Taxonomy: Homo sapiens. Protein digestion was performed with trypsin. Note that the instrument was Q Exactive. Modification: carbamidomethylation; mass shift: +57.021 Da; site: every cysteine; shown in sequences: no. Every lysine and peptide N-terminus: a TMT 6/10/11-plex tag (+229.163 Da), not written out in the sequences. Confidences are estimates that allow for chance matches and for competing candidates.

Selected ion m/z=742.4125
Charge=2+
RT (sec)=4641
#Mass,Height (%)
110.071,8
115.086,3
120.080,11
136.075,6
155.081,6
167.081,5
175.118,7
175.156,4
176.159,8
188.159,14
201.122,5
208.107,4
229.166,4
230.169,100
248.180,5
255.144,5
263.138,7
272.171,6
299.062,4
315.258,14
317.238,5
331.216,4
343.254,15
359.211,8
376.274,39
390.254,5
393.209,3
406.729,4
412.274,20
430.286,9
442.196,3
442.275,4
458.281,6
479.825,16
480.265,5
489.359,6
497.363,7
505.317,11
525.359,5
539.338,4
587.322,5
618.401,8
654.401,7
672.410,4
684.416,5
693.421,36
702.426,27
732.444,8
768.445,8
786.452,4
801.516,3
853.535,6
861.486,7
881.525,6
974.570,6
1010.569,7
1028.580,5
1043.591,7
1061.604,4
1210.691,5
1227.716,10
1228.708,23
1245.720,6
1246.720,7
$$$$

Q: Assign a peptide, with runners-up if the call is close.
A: LS[Phospho]LENLEK (confidence 99%)

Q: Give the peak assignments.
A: {"230.169": "tag ion", "376.274": "y1", "693.421": "precursor-H3PO4++", "412.274": "b2-H3PO4", "343.254": "b1", "315.258": "a1", "505.317": "y2", "618.401": "y3", "768.445": "b5-H3PO4", "732.444": "y4", "1043.591": "y7-H3PO4", "654.401": "b4-H3PO4", "1010.569": "b7-H3PO4", "861.486": "y5", "881.525": "b6-H3PO4", "974.570": "y6", "525.359": "b3-H3PO4"}

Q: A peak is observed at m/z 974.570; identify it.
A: m/z 974.570: y6, the last 6 residues (LENLEK), charge 1+.

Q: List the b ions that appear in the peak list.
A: b1.

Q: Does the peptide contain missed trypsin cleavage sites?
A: Missed sites: 0.

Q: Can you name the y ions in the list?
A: y1, y2, y3, y4, y5 and y6.